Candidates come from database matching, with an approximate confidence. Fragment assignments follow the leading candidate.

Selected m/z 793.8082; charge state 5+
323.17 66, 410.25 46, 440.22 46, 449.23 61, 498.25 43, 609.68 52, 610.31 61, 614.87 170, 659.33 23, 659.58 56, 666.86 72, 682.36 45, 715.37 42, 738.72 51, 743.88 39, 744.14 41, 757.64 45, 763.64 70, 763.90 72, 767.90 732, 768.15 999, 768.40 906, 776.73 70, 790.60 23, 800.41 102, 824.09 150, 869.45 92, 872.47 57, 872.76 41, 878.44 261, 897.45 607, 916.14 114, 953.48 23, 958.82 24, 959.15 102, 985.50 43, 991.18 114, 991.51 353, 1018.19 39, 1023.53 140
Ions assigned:
323.17	int(QPP)
410.25	y10+++
440.22	b8-H2O++
449.23	b8++
610.31	b11++
614.87	y10++
666.86	b12++
682.36	b6
776.73	y20+++
800.41	y21+++
824.09	y22+++
869.45	a8
878.44	y23+++
897.45	b8
916.14	y24+++
958.82	y25+++
991.18	y26+++
991.51	y26+++ 13C
1023.53	y27+++
Top candidate: IRGPEESQPPQLYAADEEEAPGTRDPTRLRPVYAR (confidence 90%)
Modified residues: none
Calculated monoisotopic mass: 3963.9827 Da
Mass error: +5.5 ppm
Share of listed intensity explained: 43%
Cleavages seen: 10 of 34
Observed mass: 3964.005 Da

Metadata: organism=Homo sapiens. The proteins were cleaved with trypsin. Dissociation method: HCD.